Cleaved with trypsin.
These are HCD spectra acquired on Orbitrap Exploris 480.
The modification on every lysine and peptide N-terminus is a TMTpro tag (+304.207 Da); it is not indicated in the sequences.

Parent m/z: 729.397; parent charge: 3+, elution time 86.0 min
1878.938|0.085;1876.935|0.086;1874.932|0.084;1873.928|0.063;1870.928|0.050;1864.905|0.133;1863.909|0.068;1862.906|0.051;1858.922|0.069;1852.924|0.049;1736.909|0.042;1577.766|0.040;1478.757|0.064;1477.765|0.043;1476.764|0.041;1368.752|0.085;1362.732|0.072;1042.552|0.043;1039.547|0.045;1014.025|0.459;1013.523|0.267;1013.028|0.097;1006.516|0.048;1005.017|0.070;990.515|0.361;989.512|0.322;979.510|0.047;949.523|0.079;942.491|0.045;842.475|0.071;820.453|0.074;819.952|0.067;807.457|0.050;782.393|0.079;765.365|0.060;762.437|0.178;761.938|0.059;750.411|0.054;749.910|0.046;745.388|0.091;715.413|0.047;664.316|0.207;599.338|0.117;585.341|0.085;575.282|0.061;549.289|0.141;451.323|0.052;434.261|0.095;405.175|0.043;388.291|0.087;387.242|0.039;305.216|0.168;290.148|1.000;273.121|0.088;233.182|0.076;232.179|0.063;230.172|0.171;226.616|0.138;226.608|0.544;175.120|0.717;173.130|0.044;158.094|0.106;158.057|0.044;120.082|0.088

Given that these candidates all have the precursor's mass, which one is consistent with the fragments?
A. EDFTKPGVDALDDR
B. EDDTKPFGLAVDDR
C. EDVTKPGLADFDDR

B
Tally of matched b and y ions: 6 for A, 13 for B and 6 for C.

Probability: 0.99
Labelled peaks:
- 290.148: y2
- 175.120: y1
- 990.515: y9 iso1
- 989.512: y9
- 664.316: b3
- 305.216: cleaved tag
- 549.289: b2
- 599.338: b5(2+)
- 158.094: y1-17
- 434.261: b1
- 745.388: y7
- 273.121: y2-17
- 120.082: immonium F
- 585.341: int(PFGLAV)
- 575.282: y5
- 765.365: b4
- 761.938: y11(2+)
- 750.411: b8(2+) iso1
- 749.910: b8(2+)
- 405.175: y3